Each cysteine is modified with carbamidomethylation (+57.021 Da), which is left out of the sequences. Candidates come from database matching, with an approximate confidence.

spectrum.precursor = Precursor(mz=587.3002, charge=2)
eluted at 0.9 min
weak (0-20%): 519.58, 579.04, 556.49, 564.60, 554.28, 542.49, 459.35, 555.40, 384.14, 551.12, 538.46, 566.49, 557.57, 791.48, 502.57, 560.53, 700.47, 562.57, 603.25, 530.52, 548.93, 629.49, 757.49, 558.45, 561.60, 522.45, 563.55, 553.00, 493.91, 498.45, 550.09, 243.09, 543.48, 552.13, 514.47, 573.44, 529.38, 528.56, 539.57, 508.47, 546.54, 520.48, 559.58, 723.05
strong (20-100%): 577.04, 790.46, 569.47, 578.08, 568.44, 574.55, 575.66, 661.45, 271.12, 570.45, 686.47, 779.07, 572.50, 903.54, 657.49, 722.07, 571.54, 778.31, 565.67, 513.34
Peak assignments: 661.45 y7, 790.46 y8 +E, 903.54 y9 +I, 271.12 b2 +[Delta:H(2)C(2)]-DE, 384.14 b3 +I, 513.34 b4 +E, 243.09 a2, 791.48 y8 iso1
Match: [Delta:H(2)C(2)]-DEIEGSGILSK, medium

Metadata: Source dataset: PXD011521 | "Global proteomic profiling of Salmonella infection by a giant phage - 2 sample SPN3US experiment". enzyme=trypsin. Instrument: LTQ Orbitrap Velos. Low-resolution MS/MS; allow 0.5 m/z on fragment masses.